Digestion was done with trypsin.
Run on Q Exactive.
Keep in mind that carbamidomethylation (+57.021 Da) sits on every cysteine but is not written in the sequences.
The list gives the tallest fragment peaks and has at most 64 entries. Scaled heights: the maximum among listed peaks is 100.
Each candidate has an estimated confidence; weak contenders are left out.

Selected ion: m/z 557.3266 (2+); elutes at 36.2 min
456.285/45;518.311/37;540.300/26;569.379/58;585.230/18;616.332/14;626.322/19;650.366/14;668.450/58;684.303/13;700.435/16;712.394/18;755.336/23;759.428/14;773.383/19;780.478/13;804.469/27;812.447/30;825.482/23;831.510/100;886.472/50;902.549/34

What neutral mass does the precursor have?
Neutral mass: 1112.639 Da; formula: (m/z − 1.00728) × 2.

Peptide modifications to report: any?
None.

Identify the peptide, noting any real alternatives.
NPAYVLPALR
Est. probability: 99%

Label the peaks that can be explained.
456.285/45 ?;518.311/37 ?;540.300/26 ?;569.379/58 y5;585.230/18 ?;616.332/14 ?;626.322/19 ?;650.366/14 ?;668.450/58 y6;684.303/13 ?;700.435/16 ?;712.394/18 ?;755.336/23 ?;759.428/14 ?;773.383/19 ?;780.478/13 ?;804.469/27 ?;812.447/30 ?;825.482/23 ?;831.510/100 y7;886.472/50 ?;902.549/34 y8

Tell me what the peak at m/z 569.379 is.
At m/z 569.379 the ion is y5, which denotes the last 5 residues (LPALR), charge 1+.

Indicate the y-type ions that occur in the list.
y5, y6, y7 and y8.

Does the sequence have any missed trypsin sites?
No missed cleavages.